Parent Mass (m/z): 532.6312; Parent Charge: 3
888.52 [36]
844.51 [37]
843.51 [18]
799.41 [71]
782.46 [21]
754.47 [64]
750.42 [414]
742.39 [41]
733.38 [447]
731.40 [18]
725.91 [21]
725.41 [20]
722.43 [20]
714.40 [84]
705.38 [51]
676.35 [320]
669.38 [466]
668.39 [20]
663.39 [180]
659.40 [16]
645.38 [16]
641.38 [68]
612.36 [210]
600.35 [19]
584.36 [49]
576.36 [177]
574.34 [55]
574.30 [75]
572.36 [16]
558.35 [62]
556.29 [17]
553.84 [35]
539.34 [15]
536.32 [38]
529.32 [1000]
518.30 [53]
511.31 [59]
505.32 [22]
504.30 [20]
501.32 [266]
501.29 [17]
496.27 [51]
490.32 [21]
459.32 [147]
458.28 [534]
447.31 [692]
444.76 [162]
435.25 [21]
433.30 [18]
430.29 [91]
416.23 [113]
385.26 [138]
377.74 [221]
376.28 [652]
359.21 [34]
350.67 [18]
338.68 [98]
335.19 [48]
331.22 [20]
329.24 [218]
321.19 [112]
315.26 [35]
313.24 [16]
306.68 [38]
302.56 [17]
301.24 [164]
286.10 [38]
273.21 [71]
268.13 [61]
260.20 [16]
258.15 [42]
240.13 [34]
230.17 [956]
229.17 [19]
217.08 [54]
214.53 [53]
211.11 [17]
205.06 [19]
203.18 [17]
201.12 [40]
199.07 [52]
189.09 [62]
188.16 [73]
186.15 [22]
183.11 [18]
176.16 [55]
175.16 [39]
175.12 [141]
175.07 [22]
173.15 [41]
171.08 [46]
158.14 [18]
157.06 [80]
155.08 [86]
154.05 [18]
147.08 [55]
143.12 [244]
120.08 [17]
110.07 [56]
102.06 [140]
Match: [+229.1629]-VEAM[+15.9949]GISSEAK[+229.1629]
Estimated probability: 0.99
Modifications: a TMT 6/10/11-plex tag on the N-terminus, oxidation on M4 and a TMT 6/10/11-plex tag on K11 | Monoisotopic mass: 1594.8642 Da | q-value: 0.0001 | Source protein: Titin (Ttn, A2ASS6) | Precursor neutral mass: 1594.872 Da
Identified fragments:
376.28	y1
447.31	y2
576.36	y3
663.39	y4
750.42	y5
329.24	b1
458.28	b2
529.32	b3
676.35	b4
733.38	b5
558.35	y3-H2O
645.38	y4-H2O
511.31	b3-H2O
612.36	b4-CH4SO
669.38	b5-CH4SO
782.46	b6-CH4SO
301.24	a1
430.29	a2
501.32	a3
705.38	a5
147.08	internal-SS-CO
157.06	internal-SS-H2O
175.07	internal-SS
183.11	internal-IS-H2O
189.09	internal-SE-CO
199.07	internal-SE-H2O
201.12	internal-IS
205.06	internal-M[+15.9949]G
217.08	internal-SE
240.13	internal-GIS-H2O
258.15	internal-GIS
102.06	immonium E
230.17	cleaved tag

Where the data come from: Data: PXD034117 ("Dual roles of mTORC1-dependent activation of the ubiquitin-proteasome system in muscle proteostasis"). This sample is of Mus musculus origin. Sample details: material: skeletal muscle. Proteolytic enzyme: trypsin. Data were collected on Q Exactive HF.